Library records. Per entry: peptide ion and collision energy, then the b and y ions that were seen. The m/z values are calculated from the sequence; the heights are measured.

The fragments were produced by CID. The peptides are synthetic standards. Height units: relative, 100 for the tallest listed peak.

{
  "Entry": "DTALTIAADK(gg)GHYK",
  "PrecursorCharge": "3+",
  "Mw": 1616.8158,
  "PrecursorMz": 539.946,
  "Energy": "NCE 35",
  "mz": [217.082,288.119,373.701,401.203,431.214,466.733,502.251,504.257,557.791,558.793,586.301,609.317,615.335,654.831,665.859,686.372,701.378,736.362,746.394,751.902,757.409,932.458],
  "h": [8,4,3,4,2,3,19,4,3,10,1,37,2,3,30,6,100,3,2,5,3,1],
  "label": ["b2","b3","y5^2","b4","y6^2","y7^2","b5","y4","b10^2","y9^2","b11^2","y10^2","b6","b12^2","y11^2","b7","y12^2","b13^2","y5","y13^2","b8","y7"]
}

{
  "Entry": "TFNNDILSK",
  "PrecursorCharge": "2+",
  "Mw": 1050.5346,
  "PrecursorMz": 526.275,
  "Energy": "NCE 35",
  "mz": [234.145,249.123,347.229,363.166,402.217,460.313,475.751,477.209,575.340,592.236,689.383,705.320,803.426,818.404,905.436],
  "h": [8,24,10,2,2,7,12,3,6,4,11,5,100,3,5],
  "label": ["y2","b2","y3","b3","y7^2","y4","y8^2","b4","y5","b5","y6","b6","y7","b7","b8"]
}

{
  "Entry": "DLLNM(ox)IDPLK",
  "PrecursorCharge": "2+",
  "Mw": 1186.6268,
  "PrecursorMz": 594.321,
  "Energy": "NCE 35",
  "mz": [229.118,260.197,342.202,357.250,456.245,472.277,480.265,536.807,585.361,603.281,716.365,732.396,831.392,846.439,928.444,959.523,1041.529],
  "h": [12,18,10,13,17,5,39,41,55,10,2,15,12,41,100,20,1],
  "label": ["b2","y2","b3","y3","b4","y4","y8^2","y9^2","y5","b5","b6","y6","b7","y7","b8","y8","b9"]
}

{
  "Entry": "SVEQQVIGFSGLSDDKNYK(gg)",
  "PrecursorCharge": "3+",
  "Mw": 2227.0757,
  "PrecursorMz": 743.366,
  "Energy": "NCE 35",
  "mz": [261.156,316.150,391.196,424.219,444.209,492.225,538.262,548.767,572.267,577.278,620.794,666.357,671.336,694.328,722.839,779.381,781.384,784.420,828.915,841.441,892.944,896.411,902.939,956.974,983.443,984.471,988.510,1021.495,1075.542,1096.527,1132.563,1153.548,1240.580,1444.670],
  "h": [6,4,1,3,4,4,2,3,8,5,15,6,12,15,92,100,4,7,32,3,31,6,2,24,10,11,3,70,1,2,1,2,1,1],
  "label": ["y1","b3","y5^2","y2","b4","y7^2","y3","y8^2","b5","y9^2","y10^2","y4","b6","y11^2","y12^2","y13^2","y5","b7","y14^2","b8","y15^2","y6","b17^2","y16^2","y7","b18^2","b9","y17^2","b10","y8","b11","y9","y10","y12"]
}

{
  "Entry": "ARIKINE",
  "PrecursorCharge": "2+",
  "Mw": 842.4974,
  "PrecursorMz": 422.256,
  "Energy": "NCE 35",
  "mz": [148.060,228.146,262.103,291.708,308.687,341.230,348.729,375.187,386.737,469.325,503.282,582.409,616.366,696.452],
  "h": [16,65,52,16,3,19,87,26,10,71,10,100,23,26],
  "label": ["y1","b2","y2","b5^2","y5^2","b3","b6^2","y3","y6^2","b4","y4","b5","y5","b6"]
}

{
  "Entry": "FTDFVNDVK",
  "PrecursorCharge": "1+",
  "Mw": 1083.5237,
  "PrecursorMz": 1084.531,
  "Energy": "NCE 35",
  "mz": [361.208,364.150,475.251,511.219,574.320,610.287,721.388,724.330,836.415,839.357,937.463,938.425],
  "h": [7,16,42,16,23,30,100,11,26,71,7,35],
  "label": ["y3","b3","y4","b4","y5","b5","y6","b6","y7","b7","y8","b8"]
}

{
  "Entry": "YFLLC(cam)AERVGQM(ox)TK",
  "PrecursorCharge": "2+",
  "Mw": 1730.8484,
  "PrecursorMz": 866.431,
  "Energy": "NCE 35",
  "mz": [311.139,395.196,424.223,580.276,654.824,669.337,679.344,711.366,784.900,835.445,964.488,1035.525,1053.519,1152.587,1195.556,1209.609,1308.640,1337.667],
  "h": [20,10,20,20,20,10,40,30,30,100,10,30,30,40,30,10,20,40],
  "label": ["b2","y3","b3","y5","y11^2","b11^2","y6","y12^2","y13^2","y7","y8","y9","b8","b9","y10","b10","y11","b11"]
}

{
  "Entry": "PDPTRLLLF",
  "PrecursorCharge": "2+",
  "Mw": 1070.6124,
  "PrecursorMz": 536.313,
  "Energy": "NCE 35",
  "mz": [166.086,213.087,279.170,284.148,340.690,392.254,397.232,430.274,453.774,487.787,505.338,567.289,661.440,680.373,762.487,793.457,859.540,906.541,974.567],
  "h": [10,37,19,1,9,1,24,64,98,2,2,10,2,9,2,35,100,21,6],
  "label": ["y1","b2","y2","b5^2","b6^2","y3","b7^2","y7^2","b8^2","y8^2","y4","b5","y5","b6","y6","b7","y7","b8","y8"]
}

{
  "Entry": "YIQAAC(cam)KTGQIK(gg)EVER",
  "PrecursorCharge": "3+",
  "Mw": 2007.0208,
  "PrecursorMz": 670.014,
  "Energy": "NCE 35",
  "mz": [277.155,304.162,387.709,403.230,405.213,444.251,468.734,476.250,497.245,508.280,532.273,536.791,547.287,561.274,587.315,617.816,651.362,707.318,731.378,738.885,766.896,774.410,802.415,803.406,835.413,852.941,866.444,887.495,917.462,922.986,936.461,993.482,1015.553,1072.575,1121.541,1173.622,1234.625],
  "h": [9,27,8,5,10,6,2,5,2,2,15,5,9,7,9,11,48,4,20,3,54,17,62,42,3,34,100,6,8,5,2,3,1,2,4,1,3],
  "label": ["b2","y2","y5^2","y3","b3","y6^2","b8^2","b4","b9^2","y7^2","y4","y8^2","b5","b10^2","y9^2","b11^2","y10^2","b6","y11^2","b12^2","y12^2","y5","y13^2","b13^2","b7","b14^2","y14^2","y6","b15^2","y15^2","b8","b9","y7","y8","b10","y9","b11"]
}

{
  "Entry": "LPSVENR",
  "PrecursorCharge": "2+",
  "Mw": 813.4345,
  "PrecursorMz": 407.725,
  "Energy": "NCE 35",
  "mz": [175.119,211.144,289.162,298.176,302.656,351.182,397.245,418.204,517.273,526.287,604.305,701.358],
  "h": [1,12,6,2,2,100,2,9,4,3,33,11],
  "label": ["y1","b2","y2","b3","y5^2","y6^2","b4","y3","y4","b5","y5","y6"]
}

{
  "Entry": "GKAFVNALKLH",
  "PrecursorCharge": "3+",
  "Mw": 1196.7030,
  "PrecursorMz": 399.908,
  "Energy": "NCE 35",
  "mz": [129.084,156.077,186.124,252.152,255.674,257.161,269.161,291.192,309.174,344.692,348.214,404.229,471.282,503.298,506.801,510.340,521.824,581.377,617.341,688.378,695.420,794.488,801.462],
  "h": [16,12,18,3,5,3,11,6,2,4,12,2,28,8,100,17,4,12,3,4,10,4,1],
  "label": ["b3^2","y1","b2","b5^2","y4^2","b3","y2","y5^2","b6^2","b7^2","y6^2","b4","y8^2","b5","y9^2","y4","b10^2","y5","b6","b7","y6","y7","b8"]
}